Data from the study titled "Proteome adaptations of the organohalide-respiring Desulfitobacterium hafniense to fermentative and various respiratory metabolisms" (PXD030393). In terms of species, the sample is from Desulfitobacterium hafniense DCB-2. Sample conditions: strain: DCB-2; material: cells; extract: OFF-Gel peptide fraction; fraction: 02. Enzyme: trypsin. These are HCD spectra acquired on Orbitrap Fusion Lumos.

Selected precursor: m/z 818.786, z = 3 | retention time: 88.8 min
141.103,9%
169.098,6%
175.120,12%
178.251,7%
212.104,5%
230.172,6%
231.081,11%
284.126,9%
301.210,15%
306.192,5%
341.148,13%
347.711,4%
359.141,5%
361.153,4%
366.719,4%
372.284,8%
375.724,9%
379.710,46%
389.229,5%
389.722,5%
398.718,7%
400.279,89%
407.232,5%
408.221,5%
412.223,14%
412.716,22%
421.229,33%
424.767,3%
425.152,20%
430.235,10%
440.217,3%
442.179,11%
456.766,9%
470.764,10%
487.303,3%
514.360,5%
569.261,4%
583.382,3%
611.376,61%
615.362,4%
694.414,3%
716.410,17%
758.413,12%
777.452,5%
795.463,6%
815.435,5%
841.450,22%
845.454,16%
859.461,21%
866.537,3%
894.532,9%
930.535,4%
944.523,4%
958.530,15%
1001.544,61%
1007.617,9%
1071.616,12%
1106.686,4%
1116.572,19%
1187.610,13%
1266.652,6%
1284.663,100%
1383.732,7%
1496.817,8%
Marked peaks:
ion	m/z
y1	175.12
y4	487.30
y5	615.36
y6	716.41
y7	845.45
y8	944.52
y9	1001.54
y10	1116.57
y11	1187.61
y12	1284.66
y13	1383.73
y14	1496.82
b1	301.21
b2	400.28
b4	611.38
b5	758.41
b6	859.46
b7	958.53
b8	1071.62
y12-H2O	1266.65
b5-CH4SO	694.41
b6-CH4SO	795.46
b6-H2O	841.45
b7-CH4SO	894.53
b8-CH4SO	1007.62
b9-CH4SO	1106.69
a2	372.28
a4	583.38
a7	930.54
int PA-CO	141.10
int PA	169.10
int PN	212.10
int PAD	284.13
int PADG	341.15
int PNM[Oxidation]	359.14
int PADGV	440.22
int PADGVE	569.26
tag ion	230.17
Candidate peptides:
#1 [TMT6plex]-AVPNM[Oxidation]TVLVPADGVETQQAIR, probability 0.99
Mods: a TMT 6/10/11-plex tag on the N-terminus and oxidation on M5 | Molecular formula: C103[13C]4H181N28[15N]O34S | Intensity explained: 70% | Backbone bonds with an ion: 17 of 20 | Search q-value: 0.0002 | Source protein: Transketolase central region (Dhaf_4744, B8FYY7) | Location: 129-149 | Observed mass: 2453.336 Da | Stretches of unproven order: P3-N4, Q18-I20